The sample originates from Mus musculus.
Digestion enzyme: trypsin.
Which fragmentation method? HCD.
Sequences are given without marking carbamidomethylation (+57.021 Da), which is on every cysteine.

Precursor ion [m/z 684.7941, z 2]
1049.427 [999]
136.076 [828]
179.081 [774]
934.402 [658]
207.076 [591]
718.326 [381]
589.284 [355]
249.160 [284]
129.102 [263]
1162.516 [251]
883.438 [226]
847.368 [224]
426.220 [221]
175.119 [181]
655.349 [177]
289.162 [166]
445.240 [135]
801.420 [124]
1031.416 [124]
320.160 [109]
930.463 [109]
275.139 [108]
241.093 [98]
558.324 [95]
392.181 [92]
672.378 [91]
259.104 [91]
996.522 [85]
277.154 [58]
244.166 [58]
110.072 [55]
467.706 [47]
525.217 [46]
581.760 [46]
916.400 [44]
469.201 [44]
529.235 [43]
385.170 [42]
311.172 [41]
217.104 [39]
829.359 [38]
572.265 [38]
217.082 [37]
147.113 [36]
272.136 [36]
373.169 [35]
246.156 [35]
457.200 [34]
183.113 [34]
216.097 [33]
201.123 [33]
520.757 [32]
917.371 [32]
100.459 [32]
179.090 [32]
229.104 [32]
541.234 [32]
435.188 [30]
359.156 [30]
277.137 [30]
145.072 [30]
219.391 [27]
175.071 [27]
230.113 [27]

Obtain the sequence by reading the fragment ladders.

The precursor at m/z 684.7941 with charge 2+ has a neutral mass of 1367.574 Da.

Reading the y ions from the C-terminus, with water plus a proton (19.018) as the start:
y1 175.119: +156.101 = R
y2 289.162: +114.043 = N
y3 426.220: +137.058 = H
y4 589.284: +163.064 = Y
y5 718.326: +129.042 = E
y6 847.368: +129.042 = E
y7 934.402: +87.034 = S
y8 1049.427: +115.025 = D
y9 1162.516: +113.089 = L/I
Step from the final y ion to the whole peptide (MH+): 206.06 = Y with the terminal +43.01

b series (read from the N-terminus; start 1.007, a proton):
b1 207.076: +206.069 = Y with the terminal +43.01
b2 320.160: +113.084 = L/I
b3 435.188: +115.028 = D

The match is the peptide (carb)-YLDSEEYHNR. Its calculated mass is 1367.574 Da. Caveat: nothing in these steps tells L from I.

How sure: 90%
Annotation: 175.119 y_1, 289.162 y_2, 426.220 y_3, 589.284 y_4, 718.326 y_5, 847.368 y_6, 934.402 y_7, 467.706 y_7^2, 1049.427 y_8, 525.217 y_8^2, 1162.516 y_9, 581.760 y_9^2, 207.076 b_1, 320.160 b_2, 435.188 b_3, 272.136 y_2-NH3, 829.359 y_6-H2O, 916.400 y_7-H2O, 917.371 y_7-NH3, 1031.416 y_8-H2O, 179.081 a_1, 217.082 SE internal, 110.072 Imm-H, 136.076 Imm-Y